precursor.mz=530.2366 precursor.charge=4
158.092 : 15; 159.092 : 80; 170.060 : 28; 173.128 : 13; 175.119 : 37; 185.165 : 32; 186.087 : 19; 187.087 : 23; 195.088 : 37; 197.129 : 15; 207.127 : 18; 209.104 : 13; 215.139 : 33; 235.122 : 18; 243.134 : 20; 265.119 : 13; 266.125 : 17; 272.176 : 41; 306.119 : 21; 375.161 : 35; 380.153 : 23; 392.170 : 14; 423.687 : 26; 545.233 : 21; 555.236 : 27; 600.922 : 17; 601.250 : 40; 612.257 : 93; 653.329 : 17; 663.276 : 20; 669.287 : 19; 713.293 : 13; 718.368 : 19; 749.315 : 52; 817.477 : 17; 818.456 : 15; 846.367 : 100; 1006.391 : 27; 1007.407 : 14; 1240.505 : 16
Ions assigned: {"158.092": "y1-NH3", "159.092": "W immonium", "175.119": "y1", "186.087": "int(QG)", "195.088": "int(GH)", "209.104": "int(HA)", "266.125": "int(GHA)", "272.176": "a2", "375.161": "y6 2+", "392.170": "y3", "423.687": "y7 2+", "545.233": "y14 3+", "555.236": "y4", "612.257": "y5", "713.293": "y12 2+", "749.315": "y6", "846.367": "y7", "1006.391": "y8", "1240.505": "y10"}
Best candidate: IWQGHANASFC(cam)PHGYGC(cam)R [very high]
Molecular formula: C92H128N30O25S2
Precursor mass error: +3.0 ppm
Share of listed intensity explained: 61%
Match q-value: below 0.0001
Source protein: Laminin subunit alpha-5 (Lama5, Q61001)
Residues: 1329-1346
Protein's organism: Mus musculus
Order taken from the database: I1-G4, H5-A6, N7-A8, S9-F10, G16-C17

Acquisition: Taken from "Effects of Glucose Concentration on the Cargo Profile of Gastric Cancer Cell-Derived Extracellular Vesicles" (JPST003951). Sample organism: Mus musculus. Experimental condition: strain: GAN-KP gastric cancer cells; material: extracellular vesicles from conditioned medium. The sample was digested using trypsin. The data come from Q Exactive.